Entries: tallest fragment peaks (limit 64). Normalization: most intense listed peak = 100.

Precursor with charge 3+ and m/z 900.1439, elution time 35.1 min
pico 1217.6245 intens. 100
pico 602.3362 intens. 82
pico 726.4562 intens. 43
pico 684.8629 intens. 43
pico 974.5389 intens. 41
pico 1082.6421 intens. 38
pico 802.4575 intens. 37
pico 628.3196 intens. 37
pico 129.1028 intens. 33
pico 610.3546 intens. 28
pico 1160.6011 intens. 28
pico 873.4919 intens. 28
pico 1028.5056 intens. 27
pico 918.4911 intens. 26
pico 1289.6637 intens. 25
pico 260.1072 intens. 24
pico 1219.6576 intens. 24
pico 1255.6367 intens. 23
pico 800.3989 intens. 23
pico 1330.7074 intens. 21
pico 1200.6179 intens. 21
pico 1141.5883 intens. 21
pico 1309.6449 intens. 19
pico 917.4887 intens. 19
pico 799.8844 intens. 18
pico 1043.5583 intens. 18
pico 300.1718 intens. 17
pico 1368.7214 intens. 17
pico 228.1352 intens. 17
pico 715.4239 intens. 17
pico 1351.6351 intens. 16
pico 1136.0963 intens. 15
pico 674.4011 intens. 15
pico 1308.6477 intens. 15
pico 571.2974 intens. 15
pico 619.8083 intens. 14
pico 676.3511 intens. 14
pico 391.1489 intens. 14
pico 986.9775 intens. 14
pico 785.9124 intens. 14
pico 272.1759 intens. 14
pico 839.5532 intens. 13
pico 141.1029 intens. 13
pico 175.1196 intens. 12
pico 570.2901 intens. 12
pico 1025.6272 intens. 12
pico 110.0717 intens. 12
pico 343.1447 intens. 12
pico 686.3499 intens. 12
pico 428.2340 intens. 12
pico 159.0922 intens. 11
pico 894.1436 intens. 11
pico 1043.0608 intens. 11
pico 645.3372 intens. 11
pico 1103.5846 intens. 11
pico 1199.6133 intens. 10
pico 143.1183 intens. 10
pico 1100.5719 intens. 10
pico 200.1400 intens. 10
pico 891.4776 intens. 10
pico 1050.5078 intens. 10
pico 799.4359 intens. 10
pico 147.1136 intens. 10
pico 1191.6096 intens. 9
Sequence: GLNDGIKESNINLIGGETASLPNMIK
Conf.: almost certain, 99%
Chemical formula: C115H196N32O40S
Theoretical neutral mass: 2697.4007 Da
Precursor mass error: +3.4 ppm
Share of listed intensity explained: 53%
Bonds covered: 14 of 25
Taxon: Methanococcus maripaludis
Observed mass: 2697.410 Da
Peak annotations:
147.1136 y1
602.3362 y5
715.4239 y6
802.4575 y7
873.4919 y8
974.5389 y9
1103.5846 y10
1160.6011 y11
1217.6245 y12
1330.7074 y13
570.2901 b6
1028.5056 b10
1141.5883 b11
571.2974 b11 2+
1255.6367 b12
628.3196 b12 2+
1368.7214 b13
684.8629 b13 2+
129.1028 y1-H2O
1199.6133 y12-H2O
619.8083 b12-NH3 2+
676.3511 b13-NH3 2+
143.1183 a2
894.1436 prec-H2O 3+
200.1400 int(LN-CO)
228.1352 int(LN)
343.1447 int(PNM)

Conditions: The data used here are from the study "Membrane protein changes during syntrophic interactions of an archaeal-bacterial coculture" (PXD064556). The study's record names Nitratidesulfovibrio vulgaris str. Hildenborough and Methanococcus maripaludis S2. The sample: material: whole cells; medium: CCMA medium, anaerobic, 37 °C; time: stationary phase. Enzyme used for proteolysis: trypsin. Tandem mass spectra were obtained on Orbitrap Exploris 480 by means of HCD fragmentation.